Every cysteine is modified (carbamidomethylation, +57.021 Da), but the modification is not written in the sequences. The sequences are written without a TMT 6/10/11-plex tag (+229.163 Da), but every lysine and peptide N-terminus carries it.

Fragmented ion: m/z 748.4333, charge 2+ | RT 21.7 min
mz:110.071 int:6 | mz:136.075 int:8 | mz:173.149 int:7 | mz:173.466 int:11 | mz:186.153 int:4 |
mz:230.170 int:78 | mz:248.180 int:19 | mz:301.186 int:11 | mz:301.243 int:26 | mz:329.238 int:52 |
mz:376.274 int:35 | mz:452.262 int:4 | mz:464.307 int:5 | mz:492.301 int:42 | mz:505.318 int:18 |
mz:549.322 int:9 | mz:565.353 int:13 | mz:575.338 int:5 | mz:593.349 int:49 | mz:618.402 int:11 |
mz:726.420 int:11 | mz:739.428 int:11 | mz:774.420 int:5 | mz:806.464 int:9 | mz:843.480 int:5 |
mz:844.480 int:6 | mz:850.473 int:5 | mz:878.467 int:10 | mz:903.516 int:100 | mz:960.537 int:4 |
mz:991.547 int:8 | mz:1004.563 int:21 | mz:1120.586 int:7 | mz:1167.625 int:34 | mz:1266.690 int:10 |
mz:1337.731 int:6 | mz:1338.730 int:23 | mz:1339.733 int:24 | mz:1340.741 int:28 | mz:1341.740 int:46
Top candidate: VYTPGMIEK (0.99)
Modifications: only the fixed ones
Calculated monoisotopic mass: 1494.8522 Da
Error: -0.1 ppm
Intensity explained: 70%
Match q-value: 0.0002
Species: Chaetomium thermophilum
Neutral mass: 1494.852 Da
Order not shown by the fragments: G5-M6
Labelled peaks:
mz:110.071 int:6 "?" | mz:136.075 int:8 "immonium Y" | mz:173.149 int:7 "?" | mz:173.466 int:11 "?" | mz:186.153 int:4 "?" |
mz:230.170 int:78 "whole tag" | mz:248.180 int:19 "?" | mz:301.186 int:11 "?" | mz:301.243 int:26 "a1" | mz:329.238 int:52 "b1" |
mz:376.274 int:35 "y1" | mz:452.262 int:4 "y6++" | mz:464.307 int:5 "a2" | mz:492.301 int:42 "b2" | mz:505.318 int:18 "y2" |
mz:549.322 int:9 "?" | mz:565.353 int:13 "a3" | mz:575.338 int:5 "b3-H2O" | mz:593.349 int:49 "b3" | mz:618.402 int:11 "y3" |
mz:726.420 int:11 "?" | mz:739.428 int:11 "parent-H2O++" | mz:774.420 int:5 "?" | mz:806.464 int:9 "y5" | mz:843.480 int:5 "?" |
mz:844.480 int:6 "?" | mz:850.473 int:5 "a6" | mz:878.467 int:10 "b6" | mz:903.516 int:100 "y6" | mz:960.537 int:4 "?" |
mz:991.547 int:8 "b7" | mz:1004.563 int:21 "y7" | mz:1120.586 int:7 "b8" | mz:1167.625 int:34 "y8" | mz:1266.690 int:10 "?" |
mz:1337.731 int:6 "?" | mz:1338.730 int:23 "?" | mz:1339.733 int:24 "?" | mz:1340.741 int:28 "?" | mz:1341.740 int:46 "?"

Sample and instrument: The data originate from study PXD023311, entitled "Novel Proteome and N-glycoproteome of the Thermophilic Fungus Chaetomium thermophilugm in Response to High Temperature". The sample was sourced from Thermochaetoides thermophila. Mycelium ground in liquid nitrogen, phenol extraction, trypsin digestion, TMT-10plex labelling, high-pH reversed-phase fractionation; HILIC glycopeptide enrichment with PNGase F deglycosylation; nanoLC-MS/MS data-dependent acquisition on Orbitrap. Sample details: strain: CGMCC 3.17990; material: mycelium; medium: CCM medium; time: 3 days growth; temperature: 30, 50 and 55 °C mixed in one TMT set; fraction: 10. The sample was digested using trypsin. The instrument was Q Exactive Plus, and the fragmentation method was HCD.